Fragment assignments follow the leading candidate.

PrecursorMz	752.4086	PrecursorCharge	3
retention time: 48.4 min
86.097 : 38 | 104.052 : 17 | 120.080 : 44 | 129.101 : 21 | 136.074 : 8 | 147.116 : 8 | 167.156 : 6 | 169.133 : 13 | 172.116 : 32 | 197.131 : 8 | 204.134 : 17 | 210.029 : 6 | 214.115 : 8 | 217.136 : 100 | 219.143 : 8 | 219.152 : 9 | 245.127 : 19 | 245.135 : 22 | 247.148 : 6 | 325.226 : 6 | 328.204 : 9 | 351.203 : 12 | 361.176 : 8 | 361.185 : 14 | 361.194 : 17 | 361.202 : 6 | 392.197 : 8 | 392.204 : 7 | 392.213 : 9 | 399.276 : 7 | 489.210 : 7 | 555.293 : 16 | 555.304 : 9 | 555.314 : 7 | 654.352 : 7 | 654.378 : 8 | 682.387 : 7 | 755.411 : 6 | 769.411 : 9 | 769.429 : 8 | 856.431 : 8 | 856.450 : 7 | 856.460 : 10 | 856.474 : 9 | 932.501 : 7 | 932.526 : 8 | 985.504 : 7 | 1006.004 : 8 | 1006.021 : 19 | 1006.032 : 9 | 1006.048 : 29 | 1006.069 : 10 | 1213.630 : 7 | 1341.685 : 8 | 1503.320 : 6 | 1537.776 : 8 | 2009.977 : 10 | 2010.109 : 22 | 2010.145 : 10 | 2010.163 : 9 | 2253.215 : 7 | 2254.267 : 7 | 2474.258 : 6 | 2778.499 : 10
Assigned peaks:
ion	m/z
y2 +GK	204.13
y3 +F	351.20
y5 +GF	555.29
y6 +V	654.35
y7 +T	755.41
y8 +T	856.46
y9 +E	985.50
y11 +DL	1213.63
y12 +K	1341.69
y14++ +PV	769.41
y17++ +VNL	932.53
y18++ +F	1006.05
b2 +MI	245.14
b3 +F	392.20
y1-H2O	129.10
a2	217.14
int PVK	325.23
int FVN	361.19
imm. L/I	86.10
imm. M	104.05
imm. F	120.08
Assignment: MIFVNLPVKDLETTVGFFGK, probability 0.99
Mods: none
Formula: C107H167N23O28S
Share of listed intensity explained: 50%
Bond coverage: 12 of 19
From protein: Glyoxalase/Bleomycin resistance-like N-terminal domain-containing protein (SGL43_01761, A0ABM9GTW0)
Measured neutral mass: 2254.204 Da

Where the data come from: The sample was prepared from Streptomyces globisporus. Experimental condition: material: mycelium; setting: rhizosphere isolate of wild medicinal plants; medium: ISP-4 broth; time: 3 days growth; extract: intracellular proteins, tryptic digest. The sample was digested using trypsin. Measurements were performed with TripleTOF 5600 as the instrument.